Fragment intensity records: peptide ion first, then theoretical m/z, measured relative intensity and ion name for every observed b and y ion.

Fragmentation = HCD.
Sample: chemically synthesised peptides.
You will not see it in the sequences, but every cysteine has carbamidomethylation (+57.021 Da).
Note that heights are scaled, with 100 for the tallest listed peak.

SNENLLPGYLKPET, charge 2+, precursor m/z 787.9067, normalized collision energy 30
'120.066' '2' = y1+
'202.082' '17' = b2+
'331.125' '16' = b3+
'346.161' '27' = y3+
'445.168' '20' = b4+
'452.742' '2' = y8++
'474.256' '21' = y4+
'558.252' '47' = b5+
'587.340' '5' = y5+
'671.336' '12' = b6+
'750.403' '3' = y6+
'807.425' '3' = y7+
'904.477' '100' = y8+
'1017.562' '18' = y9+
'1130.646' '3' = y10+
'1244.688' '4' = y11+

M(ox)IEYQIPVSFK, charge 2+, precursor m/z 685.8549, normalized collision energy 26
'147.113' '5' = y1+
'261.127' '52' = b2+
'294.181' '7' = y2+
'381.213' '18' = y3+
'390.169' '53' = b3+
'480.282' '3' = y4+
'491.274' '1' = y8++
'553.233' '11' = b4+
'577.334' '100' = y5+
'681.291' '16' = b5+
'690.419' '27' = y6+
'794.375' '18' = b6+
'818.477' '23' = y7+
'981.540' '48' = y8+
'990.496' '1' = b8+
'1110.583' '65' = y9+
'1223.667' '4' = y10+

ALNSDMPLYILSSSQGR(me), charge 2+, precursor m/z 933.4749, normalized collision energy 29
'185.128' '8' = b2+
'299.171' '7' = b3+
'374.215' '6' = y3+
'386.203' '3' = b4+
'461.247' '5' = y4+
'501.230' '17' = b5+
'548.279' '8' = y5+
'617.843' '4' = y11++
'632.271' '10' = b6+
'635.311' '25' = y6+
'683.363' '2' = y12++
'748.395' '35' = y7+
'861.479' '26' = y8+
'1005.471' '2' = b9+
'1024.542' '20' = y9+
'1118.555' '2' = b10+
'1137.626' '7' = y10+
'1234.679' '100' = y11+
'1365.719' '14' = y12+
'1480.746' '7' = y13+

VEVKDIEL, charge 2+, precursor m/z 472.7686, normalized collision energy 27
'132.102' '75' = y1+
'229.118' '95' = b2+
'261.145' '5' = y2+
'328.187' '7' = b3+
'342.700' '2' = b6++
'407.221' '13' = b7++
'423.234' '1' = y7++
'456.282' '16' = b4+
'489.255' '1' = y4+
'571.309' '18' = b5+
'617.350' '22' = y5+
'684.393' '39' = b6+
'716.419' '100' = y6+
'813.435' '65' = b7+
'845.461' '44' = y7+

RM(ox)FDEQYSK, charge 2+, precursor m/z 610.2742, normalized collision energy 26
'147.113' '48' = y1+
'234.145' '100' = y2+
'304.144' '3' = b2+
'348.145' '8' = b5++
'397.208' '44' = y3+
'412.174' '16' = b6++
'451.212' '3' = b3+
'493.705' '12' = b7++
'525.267' '23' = y4+
'537.221' '14' = b8++
'566.239' '69' = b4+
'654.309' '74' = y5+
'695.282' '44' = b5+
'769.336' '3' = y6+
'823.340' '86' = b6+
'986.404' '81' = b7+
'1063.440' '6' = y8+
'1073.436' '46' = b8+

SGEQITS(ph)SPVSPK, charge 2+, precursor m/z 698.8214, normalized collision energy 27
'145.061' '14' = b2+
'147.113' '12' = y1+
'244.166' '89' = y2+
'274.103' '51' = b3+
'331.198' '72' = y3+
'402.162' '100' = b4+
'430.266' '6' = y4+
'515.246' '51' = b5+
'527.319' '46' = y5+
'562.273' '11' = y10++
'616.294' '53' = b6+
'781.349' '45' = y7+
'882.397' '57' = y8+
'995.481' '55' = y9+

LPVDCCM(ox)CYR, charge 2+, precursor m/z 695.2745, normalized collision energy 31
'175.119' '8' = y1+
'211.144' '30' = b2+
'310.213' '6' = b3+
'338.182' '2' = y2+
'425.239' '6' = b4+
'483.158' '4' = y6++
'498.213' '7' = y3+
'540.672' '4' = y7++
'590.206' '1' = y8++
'638.732' '100' = y9++
'645.248' '5' = y4+
'805.279' '9' = y5+
'965.310' '22' = y6+
'1080.337' '62' = y7+
'1179.405' '28' = y8+
'1276.458' '6' = y9+

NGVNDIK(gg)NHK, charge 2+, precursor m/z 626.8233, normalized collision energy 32
'147.113' '16' = y1+
'172.072' '44' = b2+
'271.140' '49' = b3+
'284.172' '11' = y2+
'398.215' '16' = y3+
'434.735' '6' = y6++
'491.757' '21' = y7++
'500.210' '7' = b5+
'541.291' '15' = y8++
'569.802' '30' = y9++
'640.353' '27' = y4+
'753.437' '28' = y5+
'868.464' '31' = y6+
'982.506' '100' = y7+
'1081.575' '6' = y8+

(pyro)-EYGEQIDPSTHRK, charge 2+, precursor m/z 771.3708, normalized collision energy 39
'275.103' '17' = b2+
'303.214' '5' = y2+
'332.124' '5' = b3+
'363.206' '8' = y6++
'440.273' '6' = y3+
'461.167' '13' = b4+
'541.320' '5' = y4+
'589.225' '3' = b5+
'628.353' '6' = y5+
'725.405' '100' = y6+
'840.432' '9' = y7+
'953.516' '4' = y8+
'1081.575' '2' = y9+

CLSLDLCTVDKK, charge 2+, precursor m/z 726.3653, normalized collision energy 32
'147.113' '46' = y1+
'274.122' '63' = b2+
'275.208' '45' = y2+
'361.154' '64' = b3+
'390.235' '24' = y3+
'432.236' '13' = y7++
'589.265' '23' = b5+
'590.351' '18' = y5+
'750.381' '39' = y6+
'863.466' '31' = y7+
'978.492' '59' = y8+
'1091.577' '42' = y9+
'1178.609' '100' = y10+

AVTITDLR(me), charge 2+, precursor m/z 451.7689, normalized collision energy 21
'171.113' '43' = b2+
'189.135' '3' = y1+
'272.160' '17' = b3+
'302.219' '17' = y2+
'316.192' '1' = y5++
'366.716' '27' = y6++
'385.245' '3' = b4+
'416.250' '3' = y7++
'417.246' '7' = y3+
'486.292' '2' = b5+
'518.293' '60' = y4+
'631.377' '26' = y5+
'714.403' '1' = b7+
'732.425' '100' = y6+

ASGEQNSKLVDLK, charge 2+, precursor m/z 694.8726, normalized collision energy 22
'147.113' '12' = y1+
'260.197' '100' = y2+
'345.140' '3' = b4+
'375.224' '18' = y3+
'473.199' '4' = b5+
'474.292' '4' = y4+
'522.806' '10' = y9++
'565.278' '5' = b11++
'587.376' '3' = y5+
'615.838' '28' = y11++
'659.354' '13' = y12++
'802.369' '4' = b8+
'802.503' '4' = y7+
'915.453' '8' = b9+
'916.546' '5' = y8+
'1014.521' '14' = b10+
'1044.605' '5' = y9+
'1129.548' '99' = b11+
'1242.632' '12' = b12+